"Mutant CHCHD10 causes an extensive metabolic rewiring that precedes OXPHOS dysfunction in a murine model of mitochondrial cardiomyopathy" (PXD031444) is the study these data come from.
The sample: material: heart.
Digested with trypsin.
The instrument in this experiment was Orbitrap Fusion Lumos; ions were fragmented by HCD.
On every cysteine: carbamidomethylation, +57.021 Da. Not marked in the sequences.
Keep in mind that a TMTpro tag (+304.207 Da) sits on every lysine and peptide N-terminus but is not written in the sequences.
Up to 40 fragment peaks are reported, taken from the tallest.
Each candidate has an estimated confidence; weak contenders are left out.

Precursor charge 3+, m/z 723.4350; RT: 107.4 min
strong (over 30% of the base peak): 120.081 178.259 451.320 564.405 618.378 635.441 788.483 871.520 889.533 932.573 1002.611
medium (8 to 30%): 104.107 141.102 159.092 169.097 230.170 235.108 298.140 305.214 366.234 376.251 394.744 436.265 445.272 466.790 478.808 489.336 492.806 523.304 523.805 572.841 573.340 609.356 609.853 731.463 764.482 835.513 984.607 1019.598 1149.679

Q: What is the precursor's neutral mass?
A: Neutral mass = 3 × (m/z − 1.00728) = 2167.283 Da.

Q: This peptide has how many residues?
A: Length: 15 residues.

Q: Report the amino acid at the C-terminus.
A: Lysine, symbol K.

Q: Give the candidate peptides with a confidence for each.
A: ALQ[Deamidated]LGTLFSPAEALK [0.99]

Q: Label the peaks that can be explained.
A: imm F 120.081 | int. PA-CO 141.102 | int. PA 169.097 | int. FS 235.108 | int. PAE 298.140 | whole tag 305.214 | b1 376.251 | y1 451.320 | y6^2+ 466.790 | b2 489.336 | y2 564.405 | b3 618.378 | y3 635.441 | b4 731.463 | y4 764.482 | b5 788.483 | y5 835.513 | b6-H2O 871.520 | b6 889.533 | y6 932.573 | b7-H2O 984.607 | b7 1002.611 | y7 1019.598 | b8 1149.679

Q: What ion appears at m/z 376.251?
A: The peak at m/z 376.251 is the ion b1, which here means the first residue (A), charge 1+.

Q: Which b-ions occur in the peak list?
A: b1, b2, b3, b4, b5, b6, b7 and b8.

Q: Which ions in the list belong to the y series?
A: y1, y2, y3, y4, y5, y6 and y7.